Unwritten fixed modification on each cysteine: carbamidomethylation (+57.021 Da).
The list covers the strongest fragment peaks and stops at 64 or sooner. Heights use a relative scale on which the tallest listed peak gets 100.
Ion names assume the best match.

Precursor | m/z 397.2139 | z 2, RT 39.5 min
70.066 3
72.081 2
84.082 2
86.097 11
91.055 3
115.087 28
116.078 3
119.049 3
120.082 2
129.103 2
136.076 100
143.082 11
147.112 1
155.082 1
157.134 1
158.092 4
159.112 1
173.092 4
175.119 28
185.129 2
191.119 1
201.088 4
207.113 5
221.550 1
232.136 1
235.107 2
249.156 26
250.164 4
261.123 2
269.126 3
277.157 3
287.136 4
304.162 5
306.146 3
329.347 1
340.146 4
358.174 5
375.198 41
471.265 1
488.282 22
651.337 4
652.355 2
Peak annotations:
- y1, 175.12
- y2, 304.16
- y3, 375.20
- y4, 488.28
- b2, 143.08
- b3, 306.15
- y1-NH3, 158.09
- y2-NH3, 287.14
- y3-NH3, 358.17
- a2, 115.09
- int. IA-CO, 157.13
- int. AE-CO, 173.09
- int. IA, 185.13
- int. AE, 201.09
- int. AY-CO, 207.11
- int. AY, 235.11
- int. YI, 277.16
- L/I immonium, 86.10
- Y immonium, 136.08
Proposed peptide: AAYIAER (prob. 99%)
PTMs: none
Elemental formula: C35H56N10O11
Monoisotopic mass: 792.4130 Da
Precursor mass error: +0.3 ppm
Explained intensity: 79%
Bond coverage: 5 of 6
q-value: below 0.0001
Protein: Glutamate--tRNA ligase (gltX, Q04IA3)
Organism: Streptococcus pneumoniae

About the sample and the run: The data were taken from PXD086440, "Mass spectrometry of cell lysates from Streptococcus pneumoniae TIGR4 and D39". Organisms in this study: Streptococcus pneumoniae TIGR4 and Streptococcus pneumoniae D39. Cleavage enzyme: trypsin. Data were collected on Q Exactive HF.